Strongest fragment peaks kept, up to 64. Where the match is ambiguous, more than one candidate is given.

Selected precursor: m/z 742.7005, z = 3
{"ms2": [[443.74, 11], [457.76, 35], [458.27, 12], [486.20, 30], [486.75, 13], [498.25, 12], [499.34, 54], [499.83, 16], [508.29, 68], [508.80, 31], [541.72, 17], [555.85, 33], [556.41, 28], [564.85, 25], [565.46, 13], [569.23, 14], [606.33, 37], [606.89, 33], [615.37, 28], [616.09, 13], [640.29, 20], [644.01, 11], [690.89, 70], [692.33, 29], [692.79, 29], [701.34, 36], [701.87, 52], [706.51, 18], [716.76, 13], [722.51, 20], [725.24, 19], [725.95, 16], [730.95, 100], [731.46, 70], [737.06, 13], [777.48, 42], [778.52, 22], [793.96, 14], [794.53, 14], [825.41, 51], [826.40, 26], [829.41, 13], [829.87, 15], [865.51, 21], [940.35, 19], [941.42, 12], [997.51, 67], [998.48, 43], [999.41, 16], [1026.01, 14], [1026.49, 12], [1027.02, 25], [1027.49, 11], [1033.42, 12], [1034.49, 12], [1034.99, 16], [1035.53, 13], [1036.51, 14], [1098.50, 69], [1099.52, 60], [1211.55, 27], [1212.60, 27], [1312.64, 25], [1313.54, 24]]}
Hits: {"[+304.2071]-VTSNAHTLTGDGQAAC[+57.0215]YR": "99%"}
Elemental formula: C86[13C]7H149N27[15N]2O32S
Precursor mass error: -1.0 ppm
Matched intensity: 49%
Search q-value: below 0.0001
Order not fixed by the main ion series: V1-N4, G12-Q13, C16-Y17
Marked peaks: 1098.50 is y10, 997.51 is y9, 1099.52 is y10 isotope, 499.34 is y9²⁺, 701.87 is b11²⁺, 825.41 is y7, 998.48 is y9 isotope, 777.48 is b5, 606.33 is y11²⁺, 457.76 is b6²⁺, 615.37 is b9²⁺, 1211.55 is y11, 826.40 is y7 isotope, 564.85 is b8²⁺, 1312.64 is y12, 1313.54 is y12 isotope, 778.52 is b5 isotope, 640.29 is y5, 725.24 is y13²⁺, 940.35 is y8, 706.51 is b4, 793.96 is b13²⁺, 569.23 is y4, 737.06 is prec-H2O³⁺, 829.41 is b14²⁺, 498.25 is y3, 941.42 is y8 isotope, 1026.49 is b17²⁺, 644.01 is b10²⁺

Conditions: organism=Streptomyces formicae. Sample conditions: material: whole-cell biomass; medium: SFM agar; time: 5 days growth. Proteolysis was carried out with trypsin. Acquired on Orbitrap Eclipse with CID. Expect fragment mass errors of up to 0.5 m/z.